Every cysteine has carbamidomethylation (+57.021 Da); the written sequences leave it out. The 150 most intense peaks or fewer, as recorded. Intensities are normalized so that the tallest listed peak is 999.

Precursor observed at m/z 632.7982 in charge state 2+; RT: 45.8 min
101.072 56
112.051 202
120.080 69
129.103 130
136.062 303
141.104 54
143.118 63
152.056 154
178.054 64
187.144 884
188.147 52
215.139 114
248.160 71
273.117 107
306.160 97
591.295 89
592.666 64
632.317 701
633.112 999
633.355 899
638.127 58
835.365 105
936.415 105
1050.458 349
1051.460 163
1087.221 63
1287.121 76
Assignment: TLNTEDTDEVK
Conf.: 90%
Also possible: none
Calculated mass: 1263.5830 Da
Precursor mass error: -0.9 ppm
Share of listed intensity explained: 33%
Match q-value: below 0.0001
Organism: Staphylococcus aureus
Observed mass: 1263.582 Da
Order not fixed by the main ion series: T1-L2, E5-D6, T7-K11
Identified fragments: 129.103 -> y1-H2O; 187.144 -> a2; 188.147 -> a2 13C; 215.139 -> b2; 591.295 -> y5; 835.365 -> y7; 936.415 -> y8; 1050.458 -> y9; 1051.460 -> y9 13C

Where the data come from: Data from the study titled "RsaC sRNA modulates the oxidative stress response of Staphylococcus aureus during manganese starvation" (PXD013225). Organism of origin: Staphylococcus aureus. The sample: material: cytoplasmic proteins; method: label-free nanoLC-MS/MS. Proteolytic enzyme: trypsin.